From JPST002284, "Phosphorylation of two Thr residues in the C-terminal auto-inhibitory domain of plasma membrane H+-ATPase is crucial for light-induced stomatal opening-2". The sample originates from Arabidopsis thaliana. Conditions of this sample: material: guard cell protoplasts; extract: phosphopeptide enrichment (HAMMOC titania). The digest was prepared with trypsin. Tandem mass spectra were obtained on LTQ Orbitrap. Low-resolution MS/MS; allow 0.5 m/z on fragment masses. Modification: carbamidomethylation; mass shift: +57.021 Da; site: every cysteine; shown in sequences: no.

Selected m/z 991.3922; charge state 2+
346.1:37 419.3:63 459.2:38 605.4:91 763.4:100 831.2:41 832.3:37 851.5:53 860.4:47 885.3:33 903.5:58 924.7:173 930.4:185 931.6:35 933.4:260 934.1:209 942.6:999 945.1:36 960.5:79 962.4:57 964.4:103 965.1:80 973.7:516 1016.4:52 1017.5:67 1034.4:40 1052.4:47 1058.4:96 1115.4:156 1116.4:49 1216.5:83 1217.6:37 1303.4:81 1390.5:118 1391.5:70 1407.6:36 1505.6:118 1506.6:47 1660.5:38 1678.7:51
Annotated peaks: 419.3 -> y(3); 605.4 -> y(4); 763.4 -> y(6); 930.4 -> y(7); 1058.4 -> y(9); 1115.4 -> y(10); 1216.5 -> y(11); 1303.4 -> y(12); 1390.5 -> y(13); 1505.6 -> y(14); 860.4 -> y(16)++; 934.1 -> y(17)++; 1052.4 -> b(11); 1678.7 -> b(16); 903.5 -> y(8)-H3PO4; 960.5 -> y(9)-H3PO4; 1017.5 -> y(10)-H3PO4; 1407.6 -> y(14)-H3PO4; 851.5 -> y(16)-H2O++; 346.1 -> b(3)-H2O; 459.2 -> b(4)-H2O; 964.4 -> b(10)-NH3; 1034.4 -> b(11)-H2O; 942.6 -> p-H3PO4++; 931.6 -> y(7) iso1; 1116.4 -> y(10) iso1; 1217.6 -> y(11) iso1; 1391.5 -> y(13) iso1; 1506.6 -> y(14) iso1
Putative IDs: {"DFTIDSSTGGAS[Phospho]GTWDER": "90%", "DFTIDSSTGGASGT[Phospho]WDER": "5%"}
The peaks do not settle the modification site.
Formula: C79H117N22O36P; Theoretical neutral mass: 1980.7738 Da; Share of listed intensity explained: 71%; Backbone bonds with an ion: 13 of 17; Observed mass: 1980.770 Da; Residues whose order the peaks leave open: T3-I4, G10-A11, G13-T14, E17-R18